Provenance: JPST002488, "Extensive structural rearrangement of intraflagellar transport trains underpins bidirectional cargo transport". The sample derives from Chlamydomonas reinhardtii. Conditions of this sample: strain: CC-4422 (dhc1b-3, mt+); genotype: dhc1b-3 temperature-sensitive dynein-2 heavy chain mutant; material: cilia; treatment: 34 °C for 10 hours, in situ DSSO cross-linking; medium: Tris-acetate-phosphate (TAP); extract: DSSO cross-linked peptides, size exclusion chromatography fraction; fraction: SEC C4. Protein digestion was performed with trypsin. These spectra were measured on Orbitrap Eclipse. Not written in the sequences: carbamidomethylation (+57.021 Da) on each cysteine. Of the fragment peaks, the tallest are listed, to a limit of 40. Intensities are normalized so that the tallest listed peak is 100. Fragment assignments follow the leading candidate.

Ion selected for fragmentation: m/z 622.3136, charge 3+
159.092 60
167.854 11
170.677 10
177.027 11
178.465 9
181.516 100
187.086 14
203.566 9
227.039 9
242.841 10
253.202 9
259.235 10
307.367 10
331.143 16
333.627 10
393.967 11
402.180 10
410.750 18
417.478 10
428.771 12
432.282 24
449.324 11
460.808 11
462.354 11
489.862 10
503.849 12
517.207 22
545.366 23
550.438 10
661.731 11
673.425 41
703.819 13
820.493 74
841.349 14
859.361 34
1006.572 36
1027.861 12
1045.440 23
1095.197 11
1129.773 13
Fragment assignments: y7 at 820.49 | W immonium at 159.09 | y6 at 673.43 | y8 at 1006.57 | b9 at 859.36 | y4 at 432.28 | y5 at 545.37 | b10 at 1045.44 | b5 at 517.21 | y7^2 at 410.75 | b3 at 331.14 | b9-18 at 841.35 | b4 at 402.18
What it could be:
#1 CGLADVDGAWFQLTALK	0.99
Explained intensity: 51% | Bonds covered: 8 of 16 | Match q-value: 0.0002 | Source protein: Uncharacterized protein (CHLRE_03g205697v5, A0A2K3DZT4) | Position in protein: 104-120 | Precursor neutral mass: 1863.919 Da